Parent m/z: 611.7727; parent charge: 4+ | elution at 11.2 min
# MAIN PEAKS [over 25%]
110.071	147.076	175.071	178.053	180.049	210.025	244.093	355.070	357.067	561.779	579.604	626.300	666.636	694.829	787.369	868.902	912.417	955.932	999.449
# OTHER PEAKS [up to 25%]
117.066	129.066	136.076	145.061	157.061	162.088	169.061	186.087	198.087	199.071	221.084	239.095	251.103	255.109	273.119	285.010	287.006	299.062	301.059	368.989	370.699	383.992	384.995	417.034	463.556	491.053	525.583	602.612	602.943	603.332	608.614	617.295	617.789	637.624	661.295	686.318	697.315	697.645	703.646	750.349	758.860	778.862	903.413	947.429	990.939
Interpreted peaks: y6 603.33; y7^2 +H 370.70; y11^2 561.78; y12^2 +E 626.30; y13^2 +H 694.83; y13^3 463.56; y14^2 +Q 758.86; y15^2 +G 787.37; y16^2 +Y 868.90; y16^3 579.60; y17^2 +S 912.42; y17^3 608.61; y18^2 +S 955.93; y18^3 637.62; y19^2 +S 999.45; y19^3 666.64; b2 +SS 175.07; y12-H2O^2 617.30; y12-NH3^2 617.79; y13-NH3^2 686.32; y14-NH3^2 750.35; y15-NH3^2 778.86; y17-H2O^2 903.41; y18-NH3^2 947.43; y19-NH3^2 990.94; b2-H2O 157.06; b3-H2O 244.09; a2 147.08; SG-CO internal 117.07; SG internal 145.06; GQ internal 186.09; SY internal 251.10; SGQ-H2O internal 255.11; SGQ internal 273.12; imm. H 110.07; imm. Y 136.08
Possible identities:
1. SSSGQSSSYGQHESASHHASGRGR (99%)
Mods: none | Elemental formula: C95H146N38O39 | Explained intensity: 59% | Source protein: Hornerin (HRNR, Q86YZ3) | Organism: Homo sapiens | Observed mass: 2443.062 Da | Specificity: one end was not made by the enzyme

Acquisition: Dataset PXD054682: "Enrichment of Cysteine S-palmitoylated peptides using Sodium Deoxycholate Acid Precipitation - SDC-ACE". Organisms in this study: Acyrthosiphon pisum and Mus musculus. The digest was prepared with trypsin. Ion dissociation was performed by HCD.